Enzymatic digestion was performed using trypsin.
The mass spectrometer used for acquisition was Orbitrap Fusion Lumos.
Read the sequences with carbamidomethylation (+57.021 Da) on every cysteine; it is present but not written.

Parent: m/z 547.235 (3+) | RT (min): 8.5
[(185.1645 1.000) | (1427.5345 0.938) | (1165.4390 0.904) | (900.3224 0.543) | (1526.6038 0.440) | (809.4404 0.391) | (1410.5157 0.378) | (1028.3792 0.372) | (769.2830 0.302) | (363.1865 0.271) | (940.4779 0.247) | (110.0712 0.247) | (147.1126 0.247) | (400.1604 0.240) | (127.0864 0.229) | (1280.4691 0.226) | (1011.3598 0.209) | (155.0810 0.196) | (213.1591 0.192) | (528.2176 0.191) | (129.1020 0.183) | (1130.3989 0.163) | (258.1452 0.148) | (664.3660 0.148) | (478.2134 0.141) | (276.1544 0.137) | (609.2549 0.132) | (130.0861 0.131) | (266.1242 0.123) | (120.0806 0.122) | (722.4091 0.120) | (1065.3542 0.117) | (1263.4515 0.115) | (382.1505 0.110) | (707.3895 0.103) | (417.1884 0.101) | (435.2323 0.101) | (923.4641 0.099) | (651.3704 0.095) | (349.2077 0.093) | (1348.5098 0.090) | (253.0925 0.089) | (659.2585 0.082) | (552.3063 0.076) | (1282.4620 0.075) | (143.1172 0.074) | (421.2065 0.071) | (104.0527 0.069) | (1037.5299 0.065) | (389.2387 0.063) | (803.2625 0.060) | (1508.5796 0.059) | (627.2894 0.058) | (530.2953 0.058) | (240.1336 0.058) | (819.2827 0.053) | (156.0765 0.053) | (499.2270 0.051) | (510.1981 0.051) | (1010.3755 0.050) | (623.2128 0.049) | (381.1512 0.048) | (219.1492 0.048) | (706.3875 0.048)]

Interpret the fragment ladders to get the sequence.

The precursor's neutral mass is 1638.683 Da, given m/z 547.235 and charge 3+.

y ions: C-terminus first, starting mass water plus a proton (19.018):
y1 147.1126: +128.0948 = K
y2 276.1544: +129.0418 = E
y3 363.1865: +87.0321 = S
y4 478.2134: +115.0269 = D
y5 609.2549: +131.0415 = M
y6 769.2830: +160.0281 = C(+57.02)
y7 900.3224: +131.0394 = M
y8 1028.3792: +128.0568 = Q
y9 1165.4390: +137.0598 = H
y10 1280.4691: +115.0301 = D
y11 1427.5345: +147.0654 = F
y12 1526.6038: +99.0693 = V
Step from the final y ion to the whole peptide (MH+): 113.09 = L/I

Sequence matched: LVFDHQMCMDSEK (theoretical mass 1638.684 Da). Caveat: nothing in these steps tells L from I.

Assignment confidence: very strong, 99%
Fragment annotation: 104.0527 (M immonium), 110.0712 (H immonium), 120.0806 (F immonium), 129.1020 (y1-H2O), 130.0861 (y1-NH3), 147.1126 (y1), 185.1645 (a2), 213.1591 (b2), 253.0925 (int. DH), 258.1452 (y2-H2O), 266.1242 (int. HQ), 276.1544 (y2), 363.1865 (y3), 381.1512 (int. DHQ), 400.1604 (int. FDH), 478.2134 (y4), 499.2270 (int. VFDH), 528.2176 (int. FDHQ), 609.2549 (y5), 769.2830 (y6), 900.3224 (y7), 1010.3755 (y8-H2O), 1011.3598 (y8-NH3), 1028.3792 (y8), 1165.4390 (y9), 1263.4515 (y10-NH3), 1280.4691 (y10), 1410.5157 (y11-NH3), 1427.5345 (y11), 1508.5796 (y12-H2O), 1526.6038 (y12)
Probable second peptide in the scan: GPMSAVYIEK, charge 2, m/z 547.78; its peaks: 155.0810 (b2), 389.2387 (y3), 651.3704 (y5), 722.4091 (y6), 809.4404 (y7), 940.4779 (y8), 1037.5299 (y9)